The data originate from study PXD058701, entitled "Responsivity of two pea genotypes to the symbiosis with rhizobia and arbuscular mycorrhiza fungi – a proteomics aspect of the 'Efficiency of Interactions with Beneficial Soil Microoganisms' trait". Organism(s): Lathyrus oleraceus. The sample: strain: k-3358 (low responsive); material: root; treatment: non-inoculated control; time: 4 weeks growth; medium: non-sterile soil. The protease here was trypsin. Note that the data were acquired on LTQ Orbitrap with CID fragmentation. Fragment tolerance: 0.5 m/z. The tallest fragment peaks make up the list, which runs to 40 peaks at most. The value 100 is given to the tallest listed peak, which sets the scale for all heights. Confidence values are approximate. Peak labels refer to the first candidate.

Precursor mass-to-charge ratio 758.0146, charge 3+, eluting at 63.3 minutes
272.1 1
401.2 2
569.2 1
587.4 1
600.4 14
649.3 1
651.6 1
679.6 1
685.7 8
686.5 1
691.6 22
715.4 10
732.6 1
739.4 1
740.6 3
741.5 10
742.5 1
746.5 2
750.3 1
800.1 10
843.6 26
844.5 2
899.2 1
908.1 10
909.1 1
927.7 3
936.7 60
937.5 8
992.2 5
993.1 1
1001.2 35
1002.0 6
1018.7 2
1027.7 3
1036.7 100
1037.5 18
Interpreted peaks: y14++ = 800.1 | y15++ = 843.6 | y16++ = 908.1 | y17++ = 936.7 | y18++ = 1001.2 | y19++ = 1036.7 | y19+++ = 691.6 | b4+ = 401.2 | y13-H2O++ = 741.5 | y17-H2O++ = 927.7 | y19-H2O++ = 1027.7 | y12++ or y19-H2O+++ = 685.7
Proposed sequence: SLAEGESVEYQVESDSDGRSK, high, 90%
PTMs: none; Chemical formula: C92H146N26O41; Monoisotopic mass: 2271.0139 Da; Mass error: +3.6 ppm; Explained intensity: 77%; Bonds covered: 6 of 20; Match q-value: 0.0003; Source protein: Uncharacterized protein (KIW84_073946, A0A9D4VQJ5); Location: 44-64; Measured neutral mass: 2271.022 Da